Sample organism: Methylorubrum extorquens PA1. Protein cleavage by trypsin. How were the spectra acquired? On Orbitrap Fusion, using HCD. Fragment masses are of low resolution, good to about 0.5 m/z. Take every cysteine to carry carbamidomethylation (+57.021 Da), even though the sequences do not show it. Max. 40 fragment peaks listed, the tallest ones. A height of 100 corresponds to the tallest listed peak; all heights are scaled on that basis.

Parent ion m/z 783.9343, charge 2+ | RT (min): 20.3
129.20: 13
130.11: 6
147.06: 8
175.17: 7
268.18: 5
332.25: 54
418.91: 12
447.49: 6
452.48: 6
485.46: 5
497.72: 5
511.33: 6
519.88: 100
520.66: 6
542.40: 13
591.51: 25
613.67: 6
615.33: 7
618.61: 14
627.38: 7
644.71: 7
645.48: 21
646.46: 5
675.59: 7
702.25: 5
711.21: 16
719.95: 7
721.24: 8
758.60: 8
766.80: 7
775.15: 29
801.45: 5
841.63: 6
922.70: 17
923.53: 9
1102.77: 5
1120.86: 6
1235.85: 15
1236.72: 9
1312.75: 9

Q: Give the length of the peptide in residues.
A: Residue count: 16.

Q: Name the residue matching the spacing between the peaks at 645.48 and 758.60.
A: The gap comes to 113.12. The residue that fits is leucine or isoleucine (L/I), residue mass 113.08.

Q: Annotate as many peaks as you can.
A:
- y4, 332.25
- precursor-H2O++, 775.15
- y12++, 591.51
- y7, 645.48
- b9, 922.70
- b15++, 711.21
- b12, 1235.85
- b12++, 618.61
- y1-H2O, 129.20
- b5, 542.40
- b12 13C, 1236.72
- b9 13C, 923.53
- y8, 758.60
- y7-H2O, 627.38
- b14++, 675.59
- y5, 447.49
- b11, 1120.86
- b11-H2O, 1102.77
- y7 13C, 646.46

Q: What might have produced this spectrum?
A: AAKDRPAVLPTDGGAK
Confidence in the match: secure, 99%

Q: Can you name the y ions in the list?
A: y4, y5, y7, y8 and y12.

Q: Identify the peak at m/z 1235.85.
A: What appears at m/z 1235.85 is b12, namely the first 12 residues (AAKDRPAVLPTD), charge 1+.

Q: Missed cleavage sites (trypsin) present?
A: The enzyme failed to cut after K3, giving a count of 1.